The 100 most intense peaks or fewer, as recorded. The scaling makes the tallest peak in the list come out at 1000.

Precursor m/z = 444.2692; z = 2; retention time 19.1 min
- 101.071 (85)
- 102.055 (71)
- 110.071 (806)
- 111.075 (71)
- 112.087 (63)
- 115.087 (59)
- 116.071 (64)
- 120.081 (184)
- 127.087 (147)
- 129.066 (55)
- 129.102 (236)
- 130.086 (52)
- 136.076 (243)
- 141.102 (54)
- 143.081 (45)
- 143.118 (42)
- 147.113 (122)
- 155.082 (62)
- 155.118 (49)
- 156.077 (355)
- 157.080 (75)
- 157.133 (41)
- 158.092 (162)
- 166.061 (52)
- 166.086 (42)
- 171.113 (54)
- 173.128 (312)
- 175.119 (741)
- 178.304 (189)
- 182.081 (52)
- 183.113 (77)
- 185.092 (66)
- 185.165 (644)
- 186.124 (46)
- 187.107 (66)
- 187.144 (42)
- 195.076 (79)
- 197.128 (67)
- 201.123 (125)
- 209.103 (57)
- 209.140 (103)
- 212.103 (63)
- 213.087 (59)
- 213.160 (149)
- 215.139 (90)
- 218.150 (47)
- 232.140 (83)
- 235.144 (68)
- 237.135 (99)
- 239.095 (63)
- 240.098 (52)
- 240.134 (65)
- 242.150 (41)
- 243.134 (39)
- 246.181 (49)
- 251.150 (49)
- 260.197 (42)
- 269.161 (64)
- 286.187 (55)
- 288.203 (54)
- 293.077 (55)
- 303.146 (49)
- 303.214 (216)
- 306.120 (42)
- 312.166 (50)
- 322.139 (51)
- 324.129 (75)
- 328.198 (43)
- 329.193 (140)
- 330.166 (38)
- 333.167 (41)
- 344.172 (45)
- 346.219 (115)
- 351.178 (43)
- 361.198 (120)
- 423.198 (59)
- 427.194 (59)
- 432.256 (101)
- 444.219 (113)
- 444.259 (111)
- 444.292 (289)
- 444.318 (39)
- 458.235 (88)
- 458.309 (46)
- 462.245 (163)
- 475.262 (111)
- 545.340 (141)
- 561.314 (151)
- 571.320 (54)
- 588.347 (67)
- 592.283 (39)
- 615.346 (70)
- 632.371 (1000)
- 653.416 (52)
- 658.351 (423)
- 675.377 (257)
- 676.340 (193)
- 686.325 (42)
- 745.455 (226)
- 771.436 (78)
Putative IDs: {"[Carbamyl]-VLSIEKR": 0.70, "VLSIEK[Carbamyl]R": 0.15, "anything else": 0.15}
Protein: Ig-like domain-containing protein (O3P69_017703, A0AAW0TXX7)
Position in protein: 283-289
Precursor neutral mass: 886.524 Da
Annotation under the best match: 102.055 is E immonium, 112.087 is R-NH3 immonium, 115.087 is a1, 143.081 is b1, 158.092 is y1-NH3, 175.119 is y1, 286.187 is y2-NH3, 303.214 is y2, 330.166 is internal-SIE, 432.256 is y3, 545.340 is y4, 615.346 is y5-NH3, 632.371 is y5, 745.455 is y6

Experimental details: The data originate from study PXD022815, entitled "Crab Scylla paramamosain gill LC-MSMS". The material is from Scylla paramamosain. The protein sample was treated with trypsin for digestion. Spectra were recorded on Orbitrap Fusion Lumos using HCD fragmentation.